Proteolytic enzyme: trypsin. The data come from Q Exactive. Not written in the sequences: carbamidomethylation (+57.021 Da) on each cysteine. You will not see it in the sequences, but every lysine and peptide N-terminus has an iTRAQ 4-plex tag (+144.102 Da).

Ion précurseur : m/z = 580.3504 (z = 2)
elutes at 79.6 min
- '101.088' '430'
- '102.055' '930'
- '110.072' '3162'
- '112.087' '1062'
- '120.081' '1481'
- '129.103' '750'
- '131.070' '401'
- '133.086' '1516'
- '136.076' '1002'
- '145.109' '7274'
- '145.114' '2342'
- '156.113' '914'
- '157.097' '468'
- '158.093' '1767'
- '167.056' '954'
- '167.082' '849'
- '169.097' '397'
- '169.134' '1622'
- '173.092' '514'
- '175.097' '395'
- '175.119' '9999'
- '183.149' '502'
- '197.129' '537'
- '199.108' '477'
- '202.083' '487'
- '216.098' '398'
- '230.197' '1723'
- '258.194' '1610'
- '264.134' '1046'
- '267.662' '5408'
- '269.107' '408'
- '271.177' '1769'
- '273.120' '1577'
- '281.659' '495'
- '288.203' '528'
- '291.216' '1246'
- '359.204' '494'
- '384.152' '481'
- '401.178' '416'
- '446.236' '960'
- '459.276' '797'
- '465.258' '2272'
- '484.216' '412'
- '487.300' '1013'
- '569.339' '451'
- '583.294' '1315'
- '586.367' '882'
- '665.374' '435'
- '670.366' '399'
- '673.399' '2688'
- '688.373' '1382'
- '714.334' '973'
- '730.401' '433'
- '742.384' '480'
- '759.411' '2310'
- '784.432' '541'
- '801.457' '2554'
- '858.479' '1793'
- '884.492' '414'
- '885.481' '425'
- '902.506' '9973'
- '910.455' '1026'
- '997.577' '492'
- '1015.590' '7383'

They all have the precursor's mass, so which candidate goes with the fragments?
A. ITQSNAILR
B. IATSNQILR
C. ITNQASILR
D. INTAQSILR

Best fit: A

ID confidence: very high, 99%
Peaks accounted for:
- 112.087: imm(R-NH3)
- 145.109: cleaved tag
- 158.093: y1-NH3
- 175.119: y1
- 202.083: internal-SN
- 216.098: internal-QS
- 230.197: a1
- 258.194: b1
- 271.177: y2-NH3
- 273.120: internal-SNA
- 288.203: y2
- 401.178: internal-QSNA
- 487.300: b3
- 569.339: y5-NH3
- 586.367: y5
- 670.366: b5-H2O
- 673.399: y6
- 688.373: b5
- 742.384: b6-NH3
- 759.411: b6
- 784.432: y7-NH3
- 801.457: y7
- 884.492: y8-H2O
- 885.481: y8-NH3
- 902.506: y8